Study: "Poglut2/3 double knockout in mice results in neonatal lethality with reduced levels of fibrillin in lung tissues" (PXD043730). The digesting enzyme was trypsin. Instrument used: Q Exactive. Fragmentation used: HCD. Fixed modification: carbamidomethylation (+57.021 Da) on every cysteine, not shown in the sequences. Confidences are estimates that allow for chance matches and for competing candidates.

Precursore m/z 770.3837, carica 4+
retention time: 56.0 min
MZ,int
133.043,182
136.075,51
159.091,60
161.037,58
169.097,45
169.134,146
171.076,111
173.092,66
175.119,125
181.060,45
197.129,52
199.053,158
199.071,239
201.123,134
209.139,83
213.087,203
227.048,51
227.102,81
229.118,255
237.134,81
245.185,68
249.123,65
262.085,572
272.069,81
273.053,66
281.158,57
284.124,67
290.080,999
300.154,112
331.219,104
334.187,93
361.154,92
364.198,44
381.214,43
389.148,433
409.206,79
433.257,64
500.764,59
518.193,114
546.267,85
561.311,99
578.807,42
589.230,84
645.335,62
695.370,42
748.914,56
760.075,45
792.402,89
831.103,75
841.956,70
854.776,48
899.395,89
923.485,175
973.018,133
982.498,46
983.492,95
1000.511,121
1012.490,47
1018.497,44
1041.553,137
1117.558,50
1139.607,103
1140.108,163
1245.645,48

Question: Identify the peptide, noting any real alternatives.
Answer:
* CEVEAPDPVHVYWLLNGVPVQDTERR (very high, 99%)

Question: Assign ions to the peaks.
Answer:
b2 290.080
a2 262.085
b3 389.148
int(EV) 229.118
int(PD) 213.087
a1 133.043
y15++ 923.485
y19++ isotope 1140.108
int(PV-CO) 169.134
y17++ 1041.553
int(EV-CO) 201.123
y16++ 973.018
y1 175.119
y8 1000.511
b4 518.193
int(VEA) 300.154
y2 331.219
y19++ 1139.607
y4 561.311
y8-NH3 983.492
int(PVH) 334.187
a3 361.154
int(PDPVH) 546.267
b5 589.230
int(VH-CO) 209.139
int(VH) 237.134
b2-H2O 272.069
int(PDPV) 409.206
y14++ 841.956
int(APD) 284.124
int(PVHV) 433.257
int(PDPVHV) 645.335
imm. W 159.091
y8++ 500.764
y4++ 281.158
y13++ 748.914
int(PV) 197.129
imm. Y 136.075
y21++ 1245.645
y8-H2O 982.498
int(AP) 169.097
y19+++ 760.075
y10++ 578.807